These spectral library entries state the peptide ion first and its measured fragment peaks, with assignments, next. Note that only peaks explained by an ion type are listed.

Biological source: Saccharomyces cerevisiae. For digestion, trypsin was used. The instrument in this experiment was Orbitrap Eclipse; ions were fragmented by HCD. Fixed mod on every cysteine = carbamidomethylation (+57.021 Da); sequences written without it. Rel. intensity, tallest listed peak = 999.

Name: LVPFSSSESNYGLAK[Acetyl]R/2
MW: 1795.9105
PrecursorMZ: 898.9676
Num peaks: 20
175.120 399 y1
185.166 240 a2
332.162 341 int(PFS)
416.263 184 y3
419.194 109 int(PFSS)
529.348 111 y4
586.368 416 y5
749.432 158 y6
783.884 94 y14-H2O++
784.383 123 y14-H2O++ isotope
792.888 319 y14++
793.389 390 y14++ isotope
863.474 200 y7
950.507 516 y8
1079.552 306 y9
1166.582 357 y10
1253.610 492 y11
1340.645 999 y12
1487.721 365 y13
1584.770 344 y14
Conf.: confident, 99%

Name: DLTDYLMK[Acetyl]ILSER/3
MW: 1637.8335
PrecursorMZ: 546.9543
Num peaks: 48
136.076 178 Y immonium
175.120 130 y1
189.088 34 int(TD-CO)
201.124 969 a2
217.083 100 int(TD)
229.119 185 b2
249.160 48 int(YL-CO)
251.103 63 int(DY-CO)
252.643 21 y4++
256.203 74 int(K[Acetyl]I-CO)
277.156 35 int(YL)
279.099 57 int(DY)
284.198 24 int(K[Acetyl]I)
287.137 24 y2-NH3
302.155 75 int(MK[Acetyl])
304.163 62 y2
312.157 32 b3-H2O
330.167 60 b3
362.136 19 int(TDY-H2O)
374.169 56 y3-NH3
380.146 202 int(TDY)
391.195 559 y3
392.183 49 int(DYL)
394.238 47 y6++
415.239 76 int(LMK[Acetyl])
427.184 44 b4-H2O
445.194 81 b4
459.759 57 y7++
486.269 40 y4-H2O
487.254 32 y4-NH3
493.231 91 int(LTDY)
504.279 999 y4
523.224 23 int(DYLM)
578.305 20 int(YLMK[Acetyl])
580.263 58 a5
590.247 68 b5-H2O
608.258 134 b5
617.363 893 y5
703.331 96 b6-H2O
721.342 137 b6
787.469 551 y6
834.372 74 b7-H2O
852.385 75 b7
918.509 489 y7
1004.478 42 b8-H2O
1022.487 31 b8
1031.593 165 y8
1194.656 57 y9
Conf.: confident, 99%

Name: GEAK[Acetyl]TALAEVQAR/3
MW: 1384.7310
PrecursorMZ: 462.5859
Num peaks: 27
126.091 999 K(ac)-NH3 immonium
143.118 80 K(ac) immonium
158.092 130 y1-NH3
159.076 135 a2
175.119 506 y1
187.072 99 b2
246.156 248 y2
258.109 66 b3
299.172 176 int(VQA)
325.188 143 int(AK[Acetyl]T-H2O)
343.197 99 int(AK[Acetyl]T)
374.215 450 y3
428.215 110 b4
473.283 851 y4
511.252 96 b5-H2O
529.260 66 b5
582.289 226 b6-H2O
584.315 104 y5-H2O
600.300 170 b6
602.327 783 y5
655.353 93 y6-H2O
673.363 812 y6
695.372 105 b7-H2O
713.384 96 b7
786.447 123 y7
857.485 88 y8
958.529 86 y9
Conf.: confident, 99%

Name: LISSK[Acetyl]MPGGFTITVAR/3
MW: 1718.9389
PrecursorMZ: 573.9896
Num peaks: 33
175.119 172 y1
199.181 654 a2
212.104 96 int(PGG)
227.176 200 b2
229.130 66 y2-NH3
240.135 94 int(SK[Acetyl]-H2O)
246.156 88 y2
258.145 117 int(SK[Acetyl])
314.208 58 b3
327.167 297 int(SSK[Acetyl]-H2O)
345.178 383 int(SSK[Acetyl])
345.225 212 y3
359.173 57 int(PGGF)
446.273 999 y4
458.262 93 int(ISSK[Acetyl])
460.220 56 int(PGGFT)
476.218 107 int(SSK[Acetyl]M)
500.784 107 y10-H2O++
509.789 279 y10++
553.336 70 b5-H2O
559.358 596 y5
571.347 136 b5
660.405 656 y6
684.376 68 b6-H2O
702.387 180 b6
807.474 142 y7
864.495 242 y8
903.506 56 y9-H2O
913.481 97 b9
921.516 406 y9
1000.559 267 y10-H2O
1018.569 978 y10
1149.609 90 y11
Conf.: confident, 99%